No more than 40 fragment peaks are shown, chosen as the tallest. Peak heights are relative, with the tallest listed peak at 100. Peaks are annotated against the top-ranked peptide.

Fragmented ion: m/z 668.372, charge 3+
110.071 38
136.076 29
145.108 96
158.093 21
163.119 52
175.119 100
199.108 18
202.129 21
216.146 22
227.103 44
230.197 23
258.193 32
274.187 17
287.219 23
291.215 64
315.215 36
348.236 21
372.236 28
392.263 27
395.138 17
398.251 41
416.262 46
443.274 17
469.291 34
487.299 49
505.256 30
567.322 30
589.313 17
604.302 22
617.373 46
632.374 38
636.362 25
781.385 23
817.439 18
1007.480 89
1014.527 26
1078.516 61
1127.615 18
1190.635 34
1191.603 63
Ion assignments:
y1 +R	175.119
y2 +V	274.187
y6	632.374
y9++ +NK(+144.10)D	567.322
b1 +(+144.10)-A	216.146
y1-NH3	158.093
cleaved tag	145.108
Proposed sequence: (+144.10)-ATPEIVDNK(+144.10)DGTVTVR
Confidence: 0.90
PTMs: an iTRAQ 4-plex tag on the N-terminus and an iTRAQ 4-plex tag on K9
Chemical formula: C80[13C]6H147N23[15N]2O29
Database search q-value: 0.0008
Protein match: Filamin-B (Flnb, Q80X90)
Measured neutral mass: 2002.094 Da
Stretches of unproven order: T2-D7, N8-D10, G11-T14

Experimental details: Species of origin: Mus musculus. Experimental condition: material: sperm; itraq mix: Cmtm4 knockout and wild type. The digest was prepared with trypsin. Acquired on Q Exactive.